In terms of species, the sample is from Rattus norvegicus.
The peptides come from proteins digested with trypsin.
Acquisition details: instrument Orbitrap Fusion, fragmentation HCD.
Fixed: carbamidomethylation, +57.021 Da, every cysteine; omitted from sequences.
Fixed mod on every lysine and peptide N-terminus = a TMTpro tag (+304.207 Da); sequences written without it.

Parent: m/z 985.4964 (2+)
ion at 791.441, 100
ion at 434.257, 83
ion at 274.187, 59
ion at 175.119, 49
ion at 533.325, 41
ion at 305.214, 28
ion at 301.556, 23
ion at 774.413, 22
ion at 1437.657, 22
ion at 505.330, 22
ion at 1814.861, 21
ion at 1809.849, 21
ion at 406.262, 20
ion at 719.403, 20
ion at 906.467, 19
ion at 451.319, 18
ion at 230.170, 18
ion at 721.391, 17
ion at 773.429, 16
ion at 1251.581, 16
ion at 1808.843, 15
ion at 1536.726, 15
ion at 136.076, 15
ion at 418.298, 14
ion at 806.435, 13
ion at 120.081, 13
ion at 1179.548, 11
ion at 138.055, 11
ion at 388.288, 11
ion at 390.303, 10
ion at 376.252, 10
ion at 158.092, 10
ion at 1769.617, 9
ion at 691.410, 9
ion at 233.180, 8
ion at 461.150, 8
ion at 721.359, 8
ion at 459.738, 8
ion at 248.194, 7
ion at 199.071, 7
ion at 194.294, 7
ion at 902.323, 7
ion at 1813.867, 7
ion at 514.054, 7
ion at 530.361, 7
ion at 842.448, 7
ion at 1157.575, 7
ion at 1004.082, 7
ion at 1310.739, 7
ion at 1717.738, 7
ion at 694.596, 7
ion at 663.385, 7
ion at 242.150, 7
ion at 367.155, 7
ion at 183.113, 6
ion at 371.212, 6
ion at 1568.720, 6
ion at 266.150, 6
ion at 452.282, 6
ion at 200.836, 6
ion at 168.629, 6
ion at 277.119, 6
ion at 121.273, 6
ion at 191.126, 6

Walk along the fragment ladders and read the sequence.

Precursor m/z 985.4964, charge 2+, neutral mass 1968.978 Da.

The y-ion series, read from the C-terminus, with a start of 19.018 (water plus a proton):
y1 175.119: +156.101 = R
y2 274.187: +99.068 = V
y(n) 663.385: +389.198 = an unresolved gap
y(n) 791.441: +128.056 = Q
y(n) 906.467: +115.026 = D
y(n) 1251.581: +345.114 = an unresolved gap
y(n) 1437.657: +186.076 = W
y(n) 1536.726: +99.069 = V
Step from the last y ion to MH+: 433.26 = E with the terminal +304.21

b ions read from the N-terminal end; the starting point is a proton (1.007):
b1 434.257: +433.250 = E with the terminal +304.21
b2 533.325: +99.068 = V
b3 719.403: +186.078 = W
b4 806.435: +87.032 = S
b(n) 1179.548: +373.113 = an unresolved gap

Given the precursor mass, the b ion at 806.435 and the y ion at 906.467 break bonds that are 258.09 apart: possibly E + E

Together the steps give EVWS(258.09 Da)DQ(389.198 Da)VR, with each open stretch written as its mass.

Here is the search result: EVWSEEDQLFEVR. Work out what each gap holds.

258.09 Da is EE, whose residues add up to 258.085.
389.198 Da is LFE, whose residues add up to 389.195.
Calculated mass 1968.975 Da; observed 1968.978 Da.

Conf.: 99%
Fragment annotation:
791.441	y6
434.257	b1
274.187	y2
175.119	y1
533.325	b2
305.214	intact tag
774.413	y6-NH3
1437.657	y11
505.330	a2
406.262	a1
719.403	b3
906.467	y7
773.429	y6-H2O
1251.581	y10
1536.726	y12
806.435	b4
120.081	imm F
1179.548	b7
158.092	y1-NH3
691.410	a3
461.150	int. SEED
663.385	y5
242.150	int. QL
277.119	int. FE